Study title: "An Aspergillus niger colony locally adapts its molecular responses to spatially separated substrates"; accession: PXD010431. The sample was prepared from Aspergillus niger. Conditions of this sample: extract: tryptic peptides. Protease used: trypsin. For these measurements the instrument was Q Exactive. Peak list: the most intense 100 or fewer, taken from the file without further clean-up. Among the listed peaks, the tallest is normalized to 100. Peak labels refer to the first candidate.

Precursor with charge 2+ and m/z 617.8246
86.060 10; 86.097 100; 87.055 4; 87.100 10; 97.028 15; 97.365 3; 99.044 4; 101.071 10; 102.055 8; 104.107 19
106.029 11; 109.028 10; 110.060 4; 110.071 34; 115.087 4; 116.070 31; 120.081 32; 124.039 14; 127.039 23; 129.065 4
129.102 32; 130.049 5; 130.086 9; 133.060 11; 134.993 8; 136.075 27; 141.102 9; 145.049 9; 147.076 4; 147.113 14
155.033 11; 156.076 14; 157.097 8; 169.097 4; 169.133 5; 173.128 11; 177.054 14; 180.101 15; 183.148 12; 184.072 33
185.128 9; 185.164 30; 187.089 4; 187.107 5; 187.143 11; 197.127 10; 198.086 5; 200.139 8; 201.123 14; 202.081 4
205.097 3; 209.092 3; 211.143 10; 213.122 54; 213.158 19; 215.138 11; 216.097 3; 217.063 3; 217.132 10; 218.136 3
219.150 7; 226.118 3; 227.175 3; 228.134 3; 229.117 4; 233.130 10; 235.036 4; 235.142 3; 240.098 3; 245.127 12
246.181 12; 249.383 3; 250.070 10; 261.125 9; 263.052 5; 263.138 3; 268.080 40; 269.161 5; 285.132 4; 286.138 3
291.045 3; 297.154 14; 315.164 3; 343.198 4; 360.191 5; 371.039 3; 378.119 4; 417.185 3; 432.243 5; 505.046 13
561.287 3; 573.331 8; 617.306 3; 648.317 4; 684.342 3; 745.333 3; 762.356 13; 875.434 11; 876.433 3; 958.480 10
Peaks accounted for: 147.113 = y(1), 246.181 = y(2), 432.243 = y(4), 561.287 = y(5), 648.317 = y(6), 762.356 = y(7), 875.434 = y(8), 213.158 = b(2), 360.191 = b(3), 129.102 = y(1)-H2O, 130.086 = y(1)-NH3, 745.333 = y(7)-NH3, 958.480 = y(9)-CH4SO, 185.164 = a(2), 286.138 = int. GEV, 297.154 = int. LNS-H2O, 315.164 = int. LNS, 86.097 = imm(L/I), 87.055 = imm(N), 102.055 = imm(E), 87.100 = imm(L/I) M+1, 876.433 = y(8) M+1
Sequence: VLM(ox)LNSEGEVK (highly likely)
Chemical formula: C52H91N13O19S
Calculated monoisotopic mass: 1233.6275 Da
Mass error: +5.8 ppm
Explained intensity: 29%
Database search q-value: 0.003
Source protein: Probable alpha-galactosidase B (aglB, Q9Y865)
Protein positions: 370-380
Cleavage: one end was not made by the enzyme
Order taken from the database: V1-L2, G8-E9